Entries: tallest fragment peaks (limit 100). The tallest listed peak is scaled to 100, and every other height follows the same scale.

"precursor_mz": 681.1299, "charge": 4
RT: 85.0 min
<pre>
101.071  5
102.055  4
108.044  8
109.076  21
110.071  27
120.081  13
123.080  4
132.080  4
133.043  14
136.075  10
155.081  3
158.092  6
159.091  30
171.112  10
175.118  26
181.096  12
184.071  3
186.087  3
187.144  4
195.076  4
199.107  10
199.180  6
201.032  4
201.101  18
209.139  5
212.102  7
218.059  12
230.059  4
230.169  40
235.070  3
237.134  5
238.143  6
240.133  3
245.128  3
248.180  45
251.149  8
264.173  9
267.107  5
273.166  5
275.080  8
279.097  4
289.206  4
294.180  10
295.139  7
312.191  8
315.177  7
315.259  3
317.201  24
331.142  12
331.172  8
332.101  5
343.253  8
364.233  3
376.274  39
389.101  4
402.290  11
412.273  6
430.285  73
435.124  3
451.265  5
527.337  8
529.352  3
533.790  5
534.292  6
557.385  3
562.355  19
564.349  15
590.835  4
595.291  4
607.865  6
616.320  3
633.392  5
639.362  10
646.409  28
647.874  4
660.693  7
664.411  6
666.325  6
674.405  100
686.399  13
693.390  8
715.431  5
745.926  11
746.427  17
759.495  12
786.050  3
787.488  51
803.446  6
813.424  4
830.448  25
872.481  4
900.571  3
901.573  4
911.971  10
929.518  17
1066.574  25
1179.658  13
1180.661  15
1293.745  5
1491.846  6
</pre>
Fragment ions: {"674.41": "b4", "430.29": "b2", "787.49": "b5", "230.17": "whole tag", "646.41": "a4", "110.07": "Imm-H", "175.12": "y1", "1066.57": "y8", "830.45": "y6", "317.20": "b1", "929.52": "y7", "746.43": "y12^2+ iso1", "564.35": "y4", "1180.66": "y9 iso1", "133.04": "Imm-C(cam)", "1179.66": "y9", "120.08": "Imm-F", "218.06": "int. GC[Carbamidomethyl]", "759.50": "a5", "181.10": "int. PT-18", "331.14": "int. IGC[Carbamidomethyl]", "402.29": "a2", "745.93": "y12^2+", "199.11": "int. PT", "136.08": "Imm-Y", "294.18": "int. PTI-18", "171.11": "int. IG", "693.39": "y5", "251.15": "int. LH", "312.19": "int. PTI", "527.34": "b3", "275.08": "int. C[Carbamidomethyl]N", "212.10": "int. NP", "412.27": "b2-18", "158.09": "y1-17", "534.29": "y8^2+ iso1", "237.13": "int. HV", "267.11": "int. HE", "332.10": "int. GC[Carbamidomethyl]N", "209.14": "int. HV-28", "533.79": "y8^2+", "451.27": "y3", "102.06": "Imm-E", "289.21": "a1", "813.42": "y6-17", "900.57": "b6", "245.13": "int. PF", "364.23": "int. ILH"}
Proposed peptide: [TMT6plex]-SLPFIIGC[Carbamidomethyl]NPTILHVHELYIR [99%]
Formula: C124[13C]4H202N31[15N]O31S | Error: -4.9 ppm | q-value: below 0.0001 | Protein match: Branched-chain alpha-ketoacid dehydrogenase kinase (Bckdk, O55028) | Residues: 111-131 | Protein's organism: Mus musculus | Observed mass: 2720.490 Da | Order not fixed by the main ion series: G7-N9, P10-I12, Y19-I20

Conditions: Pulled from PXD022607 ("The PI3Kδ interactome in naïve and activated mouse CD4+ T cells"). The sample is from Mus musculus. Sample conditions: material: CD4+ T cell blasts; extract: streptavidin affinity purification; mixed: p110δ-AviTag vs control pull-down, unstimulated vs TCR-stimulated. For digestion, trypsin was used. The spectra come from Q Exactive Plus, and fragmentation was by HCD.